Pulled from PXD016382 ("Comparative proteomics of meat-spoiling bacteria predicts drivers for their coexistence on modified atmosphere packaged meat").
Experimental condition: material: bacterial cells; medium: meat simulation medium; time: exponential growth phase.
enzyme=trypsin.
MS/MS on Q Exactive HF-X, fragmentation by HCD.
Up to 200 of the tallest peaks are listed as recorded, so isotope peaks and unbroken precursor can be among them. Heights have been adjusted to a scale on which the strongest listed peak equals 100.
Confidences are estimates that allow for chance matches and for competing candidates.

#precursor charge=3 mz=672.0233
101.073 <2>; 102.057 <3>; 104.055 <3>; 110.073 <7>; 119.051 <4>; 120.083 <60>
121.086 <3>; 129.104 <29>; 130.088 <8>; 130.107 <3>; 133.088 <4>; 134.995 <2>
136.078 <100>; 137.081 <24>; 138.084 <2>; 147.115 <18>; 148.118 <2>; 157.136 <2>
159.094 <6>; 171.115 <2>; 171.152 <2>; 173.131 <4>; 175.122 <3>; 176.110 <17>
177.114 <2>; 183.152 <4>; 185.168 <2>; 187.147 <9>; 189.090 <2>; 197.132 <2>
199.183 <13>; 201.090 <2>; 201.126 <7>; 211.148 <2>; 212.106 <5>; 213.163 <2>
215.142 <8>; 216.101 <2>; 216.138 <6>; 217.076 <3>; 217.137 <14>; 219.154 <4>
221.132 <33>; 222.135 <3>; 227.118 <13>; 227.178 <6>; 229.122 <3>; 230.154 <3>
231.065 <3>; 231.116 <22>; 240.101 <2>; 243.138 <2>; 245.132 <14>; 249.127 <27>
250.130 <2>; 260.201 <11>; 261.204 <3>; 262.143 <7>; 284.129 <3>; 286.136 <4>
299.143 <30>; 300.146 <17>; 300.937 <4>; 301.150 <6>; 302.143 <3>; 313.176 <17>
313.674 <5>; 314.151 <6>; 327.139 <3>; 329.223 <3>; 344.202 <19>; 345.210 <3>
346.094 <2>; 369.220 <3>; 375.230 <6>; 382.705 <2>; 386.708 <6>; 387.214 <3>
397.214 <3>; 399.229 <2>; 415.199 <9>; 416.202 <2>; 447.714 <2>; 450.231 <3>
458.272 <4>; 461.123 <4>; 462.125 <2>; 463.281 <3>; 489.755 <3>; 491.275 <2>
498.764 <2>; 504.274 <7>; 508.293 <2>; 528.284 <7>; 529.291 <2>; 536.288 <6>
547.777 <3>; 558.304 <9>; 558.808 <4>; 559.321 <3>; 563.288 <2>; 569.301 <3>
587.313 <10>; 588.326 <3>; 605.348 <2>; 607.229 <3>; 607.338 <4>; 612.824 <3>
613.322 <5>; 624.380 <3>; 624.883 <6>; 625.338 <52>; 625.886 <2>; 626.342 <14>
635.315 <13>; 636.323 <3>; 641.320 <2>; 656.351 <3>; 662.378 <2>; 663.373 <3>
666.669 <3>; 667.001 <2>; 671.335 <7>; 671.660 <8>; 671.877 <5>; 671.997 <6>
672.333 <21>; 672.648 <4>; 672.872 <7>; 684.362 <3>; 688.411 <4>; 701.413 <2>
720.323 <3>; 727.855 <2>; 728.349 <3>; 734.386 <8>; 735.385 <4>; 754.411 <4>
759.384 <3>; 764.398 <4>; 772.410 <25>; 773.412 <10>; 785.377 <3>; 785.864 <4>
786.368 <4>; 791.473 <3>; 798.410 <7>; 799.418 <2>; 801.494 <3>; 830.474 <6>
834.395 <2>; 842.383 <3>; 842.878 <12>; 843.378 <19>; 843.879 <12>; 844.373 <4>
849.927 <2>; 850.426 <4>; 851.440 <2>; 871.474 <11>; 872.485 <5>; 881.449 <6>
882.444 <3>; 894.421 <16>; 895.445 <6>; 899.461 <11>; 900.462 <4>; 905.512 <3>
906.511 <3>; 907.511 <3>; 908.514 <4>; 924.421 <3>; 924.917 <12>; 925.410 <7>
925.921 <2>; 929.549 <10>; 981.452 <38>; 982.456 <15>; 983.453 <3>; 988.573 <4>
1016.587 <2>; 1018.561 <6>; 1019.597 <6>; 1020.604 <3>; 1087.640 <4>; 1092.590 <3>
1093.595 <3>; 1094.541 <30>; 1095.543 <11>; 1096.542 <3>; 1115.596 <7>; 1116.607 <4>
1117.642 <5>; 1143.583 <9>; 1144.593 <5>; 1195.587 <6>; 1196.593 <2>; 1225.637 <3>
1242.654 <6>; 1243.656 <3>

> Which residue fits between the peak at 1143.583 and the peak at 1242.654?
Taking the difference yields 99.071, in agreement with valine (V), residue mass 99.068.

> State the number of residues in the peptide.
The peptide has 18 residues.

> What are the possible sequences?
SKIEEPNTPFVFPLTSHA (confidence 99%)

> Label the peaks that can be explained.
y2 (227.118), y3 (314.151), y4 (415.199), y5 (528.284), y6 (625.338), y6^2 (313.176), y7 (772.410), y7^2 (386.708), y8 (871.474), y9 (1018.561), y10 (1115.596), y10^2 (558.304), b2 (216.138), b3 (329.223), b4 (458.272), b5 (587.313), b6 (684.362), b7 (798.410), b8 (899.461), b8^2 (450.231), b9^2 (498.764), b10 (1143.583), b11 (1242.654), b5-H2O (569.301), b8-H2O (881.449), b9-H2O^2 (489.755), b10-H2O^2 (563.288), b11-NH3 (1225.637), b11-H2O^2 (612.824), b11-NH3^2 (613.322), int PFV (344.202), int PLTS (399.229), int PFVF (491.275), int PLTSH (536.288), int PFVFP (588.326), int PNTPFV (656.351), int PFVFPL (701.413), imm E (102.057), imm H (110.073), imm F (120.083), imm F iso1 (121.086), y6^2 iso1 (313.674), y7^2 iso1 (387.214), y4 iso1 (416.202), y5 iso1 (529.291), y10^2 iso1 (558.808), y6 iso1 (626.342), y7 iso1 (773.412), b7 iso1 (799.418), y8 iso1 (872.485), b8 iso1 (900.462), y10 iso1 (1116.607), b10 iso1 (1144.593), b11 iso1 (1243.656)
Likely co-fragmented peptide: FTLSC(cam)VMEIDK (2+, m/z 671.83): y1 (147.115), b2 (249.127), y2 (262.143), y3 (375.230), y4 (504.274), y5 (635.315), y6 (734.386), y7 (894.421), y8 (981.452), y9 (1094.541), y10 (1195.587)